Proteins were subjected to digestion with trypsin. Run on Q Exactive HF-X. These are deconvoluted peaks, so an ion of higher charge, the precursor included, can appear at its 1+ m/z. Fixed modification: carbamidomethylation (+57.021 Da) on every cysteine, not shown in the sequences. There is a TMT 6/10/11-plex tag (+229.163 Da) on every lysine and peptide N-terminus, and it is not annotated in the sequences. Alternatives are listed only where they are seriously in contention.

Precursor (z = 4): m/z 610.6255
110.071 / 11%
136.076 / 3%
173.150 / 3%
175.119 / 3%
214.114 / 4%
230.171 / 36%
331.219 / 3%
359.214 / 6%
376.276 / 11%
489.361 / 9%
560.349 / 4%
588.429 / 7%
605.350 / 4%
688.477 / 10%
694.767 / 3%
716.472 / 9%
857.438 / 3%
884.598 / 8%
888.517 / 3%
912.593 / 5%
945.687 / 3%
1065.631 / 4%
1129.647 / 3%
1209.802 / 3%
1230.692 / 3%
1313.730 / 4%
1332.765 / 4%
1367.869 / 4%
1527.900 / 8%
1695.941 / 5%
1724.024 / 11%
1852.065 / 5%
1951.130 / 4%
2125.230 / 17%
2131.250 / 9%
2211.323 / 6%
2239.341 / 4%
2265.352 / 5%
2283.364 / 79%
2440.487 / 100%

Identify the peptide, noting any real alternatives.
EKPVCGTTYKVLK (0.99)

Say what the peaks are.
136.076 imm(Y)
230.171 tag ion
331.219 a1
359.214 b1
376.276 y1
489.361 y2
588.429 y3
688.477 a2
716.472 b2
884.598 a4
912.593 b4
945.687 y4
1129.647 b6
1209.802 y6
1230.692 b7
1313.730 b8-H2O
1367.869 y8
1527.900 y9
1724.024 y11
1852.065 b10
1951.130 b11

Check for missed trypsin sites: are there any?
After K10; 1 in total.